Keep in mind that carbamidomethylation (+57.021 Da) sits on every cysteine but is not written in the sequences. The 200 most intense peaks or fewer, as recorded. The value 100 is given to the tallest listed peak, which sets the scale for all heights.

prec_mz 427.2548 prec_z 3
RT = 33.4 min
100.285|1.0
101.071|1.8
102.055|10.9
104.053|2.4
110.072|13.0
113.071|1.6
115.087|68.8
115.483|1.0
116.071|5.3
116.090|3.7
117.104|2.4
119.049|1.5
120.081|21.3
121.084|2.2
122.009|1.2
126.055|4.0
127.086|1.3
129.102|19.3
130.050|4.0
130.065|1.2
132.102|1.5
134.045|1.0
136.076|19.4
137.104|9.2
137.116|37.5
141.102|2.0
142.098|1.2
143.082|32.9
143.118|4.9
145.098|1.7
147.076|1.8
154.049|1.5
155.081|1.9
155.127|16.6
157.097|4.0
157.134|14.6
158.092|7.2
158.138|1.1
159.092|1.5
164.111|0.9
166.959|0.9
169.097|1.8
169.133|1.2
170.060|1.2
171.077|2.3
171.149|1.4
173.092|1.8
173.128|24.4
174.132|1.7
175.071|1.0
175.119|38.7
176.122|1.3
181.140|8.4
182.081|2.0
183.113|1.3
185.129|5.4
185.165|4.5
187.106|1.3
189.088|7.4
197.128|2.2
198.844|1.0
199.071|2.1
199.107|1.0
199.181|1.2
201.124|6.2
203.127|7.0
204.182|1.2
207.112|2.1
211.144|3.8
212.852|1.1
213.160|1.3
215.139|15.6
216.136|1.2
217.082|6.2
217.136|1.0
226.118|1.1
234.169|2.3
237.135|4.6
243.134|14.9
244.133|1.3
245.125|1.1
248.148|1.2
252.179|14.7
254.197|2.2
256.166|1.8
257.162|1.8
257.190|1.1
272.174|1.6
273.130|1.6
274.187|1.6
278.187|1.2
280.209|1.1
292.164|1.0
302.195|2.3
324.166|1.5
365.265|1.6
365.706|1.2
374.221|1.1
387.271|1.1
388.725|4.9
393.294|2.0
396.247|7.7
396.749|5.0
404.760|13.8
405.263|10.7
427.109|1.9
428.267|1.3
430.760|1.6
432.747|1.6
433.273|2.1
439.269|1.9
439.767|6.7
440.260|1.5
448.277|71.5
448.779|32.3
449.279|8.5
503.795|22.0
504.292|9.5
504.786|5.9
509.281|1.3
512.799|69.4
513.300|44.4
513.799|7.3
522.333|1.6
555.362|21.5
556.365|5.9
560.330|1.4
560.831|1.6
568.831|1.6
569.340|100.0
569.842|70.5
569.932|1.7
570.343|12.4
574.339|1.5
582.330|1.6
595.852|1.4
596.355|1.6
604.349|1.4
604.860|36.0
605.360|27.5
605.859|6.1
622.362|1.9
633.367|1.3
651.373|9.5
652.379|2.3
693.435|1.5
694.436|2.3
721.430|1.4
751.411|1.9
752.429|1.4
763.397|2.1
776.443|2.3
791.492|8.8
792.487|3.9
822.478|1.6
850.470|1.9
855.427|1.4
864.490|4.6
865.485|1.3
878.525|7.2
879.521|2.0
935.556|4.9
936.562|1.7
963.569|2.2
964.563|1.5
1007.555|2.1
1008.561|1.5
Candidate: AALESPRPALVR
Probability: 0.99
Molecular formula: C56H98N18O16
Bond coverage: 9 of 11
Source protein: Na(+)/H(+) exchange regulatory cofactor NHE-RF1 (NHERF1, O14745)
Location: 276-287
Species: Homo sapiens
Measured neutral mass: 1278.743 Da
Fragment assignments:
| m/z | ion |
|---|---|
| 102.055 | immonium E |
| 115.087 | a2 |
| 116.090 | a2 isotope |
| 141.102 | int(PA-CO) |
| 143.082 | b2 |
| 157.134 | int(AL-CO) |
| 158.092 | y1-NH3 |
| 158.138 | int(AL-CO) isotope |
| 169.097 | int(PA) |
| 175.119 | y1 |
| 176.122 | y1 isotope |
| 185.129 | int(AL) |
| 185.165 | int(LV-CO) |
| 189.088 | int(ES-CO) |
| 199.071 | int(ES-H2O) |
| 213.160 | int(LV) |
| 215.139 | int(LE-CO) |
| 217.082 | int(ES) |
| 243.134 | int(LE) |
| 256.166 | b3 |
| 257.162 | y2-NH3 |
| 274.187 | y2 |
| 278.187 | y5++ |
| 387.271 | y3 |
| 396.247 | y7-NH3++ |
| 396.749 | y7-NH3++ isotope |
| 404.760 | y7++ |
| 405.263 | y7++ isotope |
| 439.269 | y8-H2O++ |
| 439.767 | y8-NH3++ |
| 448.277 | y8++ |
| 448.779 | y8++ isotope |
| 449.279 | y8++ 2nd isotope |
| 512.799 | y9++ |
| 513.300 | y9++ isotope |
| 513.799 | y9++ 2nd isotope |
| 555.362 | y5 |
| 556.365 | y5 isotope |
| 560.330 | y10-H2O++ |
| 560.831 | y10-NH3++ |
| 569.340 | y10++ |
| 569.842 | y10++ isotope |
| 570.343 | y10++ 2nd isotope |
| 595.852 | y11-H2O++ |
| 596.355 | y11-H2O++ isotope |
| 604.860 | y11++ |
| 605.360 | y11++ isotope |
| 605.859 | y11++ 2nd isotope |
| 694.436 | y6-NH3 |
| 791.492 | y7-NH3 |
| 878.525 | y8-NH3 |
| 879.521 | y8-NH3 isotope |
| 1007.555 | y9-NH3 |
| 1008.561 | y9-NH3 isotope |

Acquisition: This sample is of Homo sapiens origin. Recorded for this sample: strain: MCF-7; material: cell lysate; method: SILAC, Q Exactive; silac pair: MCF-7 vs MCF-7 control. These are HCD spectra.